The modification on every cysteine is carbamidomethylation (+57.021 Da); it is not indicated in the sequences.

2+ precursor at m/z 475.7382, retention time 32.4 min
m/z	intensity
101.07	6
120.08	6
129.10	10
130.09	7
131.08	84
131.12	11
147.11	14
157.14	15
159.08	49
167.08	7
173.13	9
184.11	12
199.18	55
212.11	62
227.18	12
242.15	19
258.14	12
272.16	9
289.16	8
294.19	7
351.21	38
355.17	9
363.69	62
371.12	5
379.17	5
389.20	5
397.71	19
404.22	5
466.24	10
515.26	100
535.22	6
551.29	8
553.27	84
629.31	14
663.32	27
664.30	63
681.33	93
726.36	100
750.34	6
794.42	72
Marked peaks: 147.11 (y1) | 404.22 (y4) | 551.29 (y5) | 130.09 (y1-NH3) | 272.16 (y3-NH3) | 120.08 (imm F)
Call: ANDVFN[Deamidated]AAK
Reliability: very low, 25%
Close rivals: AN[Deamidated]DVFNAAK [very low, 10%]
These differ only in where the modification sits.
Neutral mass: 949.462 Da

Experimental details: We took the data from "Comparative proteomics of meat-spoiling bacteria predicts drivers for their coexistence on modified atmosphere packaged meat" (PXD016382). Recorded for this sample: material: bacterial cells; medium: meat simulation medium; time: exponential growth phase. The protease here was trypsin. Spectra from Q Exactive HF-X, fragmentation method HCD.